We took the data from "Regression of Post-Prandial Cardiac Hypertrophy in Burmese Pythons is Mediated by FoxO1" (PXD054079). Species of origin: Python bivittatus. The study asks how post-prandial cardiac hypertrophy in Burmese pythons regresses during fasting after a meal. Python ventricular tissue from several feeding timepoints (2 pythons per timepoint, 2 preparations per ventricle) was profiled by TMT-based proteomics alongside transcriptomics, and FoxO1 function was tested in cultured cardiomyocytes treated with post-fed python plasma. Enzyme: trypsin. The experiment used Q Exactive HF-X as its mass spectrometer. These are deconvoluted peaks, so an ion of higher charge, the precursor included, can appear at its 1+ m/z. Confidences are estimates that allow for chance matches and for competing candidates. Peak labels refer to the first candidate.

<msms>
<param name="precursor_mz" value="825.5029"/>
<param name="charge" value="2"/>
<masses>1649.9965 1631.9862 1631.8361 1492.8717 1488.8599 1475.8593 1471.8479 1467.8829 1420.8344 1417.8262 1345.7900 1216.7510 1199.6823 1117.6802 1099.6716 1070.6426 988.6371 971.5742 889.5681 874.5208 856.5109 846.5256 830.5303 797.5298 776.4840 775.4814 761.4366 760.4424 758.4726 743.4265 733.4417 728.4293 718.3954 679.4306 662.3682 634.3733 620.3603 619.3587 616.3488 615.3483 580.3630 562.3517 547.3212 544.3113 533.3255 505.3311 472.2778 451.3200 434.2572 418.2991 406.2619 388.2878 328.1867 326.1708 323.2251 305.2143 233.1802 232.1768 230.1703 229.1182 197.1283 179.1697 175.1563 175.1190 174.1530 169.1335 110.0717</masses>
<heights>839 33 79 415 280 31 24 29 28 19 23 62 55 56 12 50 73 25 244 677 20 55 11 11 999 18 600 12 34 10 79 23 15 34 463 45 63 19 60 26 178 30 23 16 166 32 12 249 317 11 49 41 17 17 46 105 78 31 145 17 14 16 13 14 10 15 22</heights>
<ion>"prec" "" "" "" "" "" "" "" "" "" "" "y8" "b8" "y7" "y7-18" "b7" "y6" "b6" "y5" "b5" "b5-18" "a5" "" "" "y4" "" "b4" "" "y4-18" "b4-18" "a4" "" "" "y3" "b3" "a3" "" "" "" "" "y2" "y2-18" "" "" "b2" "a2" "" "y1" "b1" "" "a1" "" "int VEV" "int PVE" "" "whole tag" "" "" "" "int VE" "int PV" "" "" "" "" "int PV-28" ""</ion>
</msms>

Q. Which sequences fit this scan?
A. (+304.21)-EVEVLPVEK(+304.21) (almost certain)

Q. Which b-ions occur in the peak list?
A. b1, b2, b3, b4, b5, b6, b7 and b8.

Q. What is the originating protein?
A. DNA repair nuclease/redox regulator APEX1 (APEX1, A0A9F2R8E0), residues 9 to 17.